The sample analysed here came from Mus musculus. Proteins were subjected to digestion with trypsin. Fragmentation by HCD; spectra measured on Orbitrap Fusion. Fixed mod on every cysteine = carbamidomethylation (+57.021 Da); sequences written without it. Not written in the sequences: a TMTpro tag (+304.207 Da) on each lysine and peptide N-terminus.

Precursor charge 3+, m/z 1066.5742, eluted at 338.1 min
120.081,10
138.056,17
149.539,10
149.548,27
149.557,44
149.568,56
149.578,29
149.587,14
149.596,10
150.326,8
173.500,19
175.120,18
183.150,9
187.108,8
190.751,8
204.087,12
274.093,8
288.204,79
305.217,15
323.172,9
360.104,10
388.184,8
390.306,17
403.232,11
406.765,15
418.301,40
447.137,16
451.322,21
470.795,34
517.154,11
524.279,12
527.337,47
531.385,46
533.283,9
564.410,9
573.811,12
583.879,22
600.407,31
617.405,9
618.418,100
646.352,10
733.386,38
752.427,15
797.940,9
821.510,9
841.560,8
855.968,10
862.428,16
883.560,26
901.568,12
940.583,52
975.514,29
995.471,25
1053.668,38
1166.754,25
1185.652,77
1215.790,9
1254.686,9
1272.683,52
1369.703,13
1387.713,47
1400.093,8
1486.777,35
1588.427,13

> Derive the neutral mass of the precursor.
It comes to 3196.701 Da, via (m/z − 1.00728) × 3.

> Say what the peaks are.
y1 (175.120) | y2 (288.204) | y3 (403.232) | y6 (646.352) | y7 (733.386) | y8 (862.428) | y9 (975.514) | y11 (1185.652) | y12 (1272.683) | y13 (1387.713) | y14 (1486.777) | b1 (418.301) | b2 (531.385) | b3 (618.418) | b6 (883.560) | b7 (940.583) | b8 (1053.668) | b9 (1166.754) | y13-H2O (1369.703) | b3-H2O (600.407) | a1 (390.306) | int PPAG (323.172) | int DED (360.104) | int SDED (447.137) | cleaved tag (305.217)

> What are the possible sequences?
* ILSPPAGLLSDEDVVDSPILESTAADLR - 99%

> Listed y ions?
y1, y2, y3, y6, y7, y8, y9, y11, y12, y13 and y14.

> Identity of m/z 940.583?
The peak at m/z 940.583 is assigned to b7, which represents the first 7 residues (ILSPPAG), charge 1+.

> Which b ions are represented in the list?
b1, b2, b3, b6, b7, b8 and b9.